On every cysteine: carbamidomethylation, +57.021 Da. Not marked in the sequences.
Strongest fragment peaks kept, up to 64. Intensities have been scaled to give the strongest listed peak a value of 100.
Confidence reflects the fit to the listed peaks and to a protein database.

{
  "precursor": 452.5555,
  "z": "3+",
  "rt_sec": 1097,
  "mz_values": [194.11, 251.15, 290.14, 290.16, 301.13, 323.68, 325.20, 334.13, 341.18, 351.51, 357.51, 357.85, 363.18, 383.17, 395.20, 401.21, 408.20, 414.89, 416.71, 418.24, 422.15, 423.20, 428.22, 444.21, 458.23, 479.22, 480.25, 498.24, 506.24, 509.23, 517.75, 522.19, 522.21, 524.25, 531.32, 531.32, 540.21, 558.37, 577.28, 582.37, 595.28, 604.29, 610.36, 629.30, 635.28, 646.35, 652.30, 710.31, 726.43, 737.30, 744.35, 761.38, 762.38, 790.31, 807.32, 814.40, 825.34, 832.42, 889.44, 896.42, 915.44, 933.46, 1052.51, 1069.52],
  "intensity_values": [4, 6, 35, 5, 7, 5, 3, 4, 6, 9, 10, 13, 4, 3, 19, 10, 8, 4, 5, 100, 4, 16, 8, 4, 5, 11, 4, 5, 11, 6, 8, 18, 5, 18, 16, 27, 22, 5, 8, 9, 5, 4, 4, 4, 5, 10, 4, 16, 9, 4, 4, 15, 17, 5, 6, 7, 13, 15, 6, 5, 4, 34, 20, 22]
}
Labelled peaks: {"418.24": "y3", "290.14": "y2", "933.46": "y8", "531.32": "y4", "1052.51": "y9-18", "395.20": "a4", "524.25": "b5", "423.20": "b4", "710.31": "b7", "832.42": "y7", "761.38": "y6", "825.34": "b8", "357.85": "y9(3+) M+1", "506.24": "b5-18", "401.21": "y3-17", "646.35": "y5", "357.51": "y9(3+)", "577.28": "b6-18", "408.20": "y7-17(2+)", "814.40": "y7-18", "251.15": "internal-LH", "807.32": "b8-18", "323.68": "y5(2+)", "595.28": "b6", "458.23": "y8-18(2+)", "416.71": "y7(2+)", "744.35": "y6-17", "915.44": "y8-18"}
Ranked matches:
1) DGLHTADDLKDR, 0.99
PTMs: none | Error: -2.2 ppm | Species: Caulobacter vibrioides

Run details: Taxonomy: Caulobacter vibrioides NA1000. Sample conditions: strain: NA1000; material: whole cells. Protease for the digest: trypsin. The experiment used timsTOF Pro as its mass spectrometer.